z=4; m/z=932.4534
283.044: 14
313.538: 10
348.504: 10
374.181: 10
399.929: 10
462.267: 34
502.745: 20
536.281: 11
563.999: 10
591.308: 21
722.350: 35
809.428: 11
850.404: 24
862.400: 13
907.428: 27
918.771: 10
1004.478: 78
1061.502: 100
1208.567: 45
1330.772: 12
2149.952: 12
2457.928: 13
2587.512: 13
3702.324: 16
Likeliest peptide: QKPALASGGPIDMFGAQFETEVMLFGPGQMETSVR
Certainty: 0.60
Lower-ranked matches: other - 0.40
Precursor neutral mass: 3725.784 Da
Peak identities:
m/z 1061.502: y_10
m/z 1004.478: y_9
m/z 1208.567: y_11
m/z 722.350: y_6
m/z 462.267: y_4
m/z 907.428: y_8
m/z 850.404: y_7
m/z 591.308: y_5
m/z 502.745: y_9^2

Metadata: The sample material stems from Sparus aurata. Sample conditions: material: liver; trial: overcrowding; time: 54 days. Digest: trypsin. The experiment used Q Exactive as its mass spectrometer.